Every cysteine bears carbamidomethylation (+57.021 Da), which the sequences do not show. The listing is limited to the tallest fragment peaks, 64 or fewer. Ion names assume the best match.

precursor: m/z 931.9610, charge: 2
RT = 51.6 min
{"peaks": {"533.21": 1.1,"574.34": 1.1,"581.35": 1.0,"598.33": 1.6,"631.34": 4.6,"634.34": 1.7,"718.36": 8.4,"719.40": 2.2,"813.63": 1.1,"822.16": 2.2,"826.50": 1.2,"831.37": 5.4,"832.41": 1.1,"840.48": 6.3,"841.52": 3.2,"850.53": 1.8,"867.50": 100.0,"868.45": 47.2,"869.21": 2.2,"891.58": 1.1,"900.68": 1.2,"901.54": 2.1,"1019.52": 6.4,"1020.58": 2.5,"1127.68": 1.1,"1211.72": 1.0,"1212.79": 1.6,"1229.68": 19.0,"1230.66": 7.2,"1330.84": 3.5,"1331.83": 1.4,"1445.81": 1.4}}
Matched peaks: 533.21 b5; 574.34 y5; 631.34 y6; 634.34 b6; 718.36 y7; 719.40 y7 iso1; 822.16 y16-H2O++; 831.37 y8; 832.41 y8 iso1; 901.54 y9-NH3; 1019.52 y10; 1020.58 y10 iso1; 1229.68 y12; 1230.66 y12 iso1; 1330.84 y13; 1331.83 y13 iso1
Best hit: TTSQDTPLTSLSGGNQQK
How sure: highly likely, 90%
PTMs: none; Molecular formula: C75H127N23O32; Monoisotopic mass: 1861.9017 Da; Error: +3.1 ppm; Share of listed intensity explained: 29%; Backbone bonds with an ion: 7 of 17; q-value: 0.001; Observed mass: 1861.907 Da

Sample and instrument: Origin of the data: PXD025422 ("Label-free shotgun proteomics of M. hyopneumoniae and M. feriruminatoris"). Species listed for the study: Mesomycoplasma hyopneumoniae 232 and Mycoplasma feriruminatoris. Experimental condition: strain: 232; material: cells; medium: Hayflick medium without glucose with 0.5% sodium pyruvate; time: 48 h growth. The protein sample was treated with trypsin for digestion. For these measurements the instrument was LTQ Orbitrap Velos and fragmentation was done by CID. MS2 resolution: low (0.5 m/z tolerance).